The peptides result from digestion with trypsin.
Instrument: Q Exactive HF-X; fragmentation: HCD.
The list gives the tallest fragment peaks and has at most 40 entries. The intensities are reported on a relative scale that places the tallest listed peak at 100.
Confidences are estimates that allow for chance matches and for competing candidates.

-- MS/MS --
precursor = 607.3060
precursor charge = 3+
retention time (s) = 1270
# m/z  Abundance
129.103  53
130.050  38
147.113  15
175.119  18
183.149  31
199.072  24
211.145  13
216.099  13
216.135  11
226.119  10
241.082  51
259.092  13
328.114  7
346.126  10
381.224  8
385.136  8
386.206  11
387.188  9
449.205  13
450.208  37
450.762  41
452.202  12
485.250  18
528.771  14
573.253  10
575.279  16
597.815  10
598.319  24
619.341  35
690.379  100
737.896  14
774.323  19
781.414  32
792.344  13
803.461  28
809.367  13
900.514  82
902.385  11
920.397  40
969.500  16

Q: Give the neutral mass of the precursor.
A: Computed: 1818.896 Da. Method: (m/z − 1.00728) × 3.

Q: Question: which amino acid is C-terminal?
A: That is lysine (K).

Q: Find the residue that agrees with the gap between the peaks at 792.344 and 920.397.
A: With a residue mass of 128.059, glutamine (Q) matches the gap of 128.053.

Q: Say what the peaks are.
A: y(1) +K (147.113) | y(5) (619.341) | y(6) +A (690.379) | y(7) +L (803.461) | y(8) +P (900.514) | y(8)++ (450.762) | y(14)++ (737.896) | y(15)++ +S (781.414) | b(1) +[Acetyl]-S (130.050) | b(2) +E (259.092) | b(3) +S (346.126) | b(8) (792.344) | b(9) +Q (920.397) | y(1)-H2O (129.103) | y(3)-H2O (386.206) | y(3)-NH3 (387.188) | b(2)-H2O (241.082) | b(3)-H2O (328.114) | b(4)-H2O (385.136) | b(8)-H2O (774.323) | b(9)-H2O (902.385) | PL-CO internal (183.149) | PL internal (211.145) | SQ internal (216.099) | SK internal (216.135) | QP internal (226.119)

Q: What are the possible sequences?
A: [Acetyl]-SESGSKSSQPLASKQEK (very strong, 99%)

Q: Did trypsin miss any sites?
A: 2, located after K6 and K14.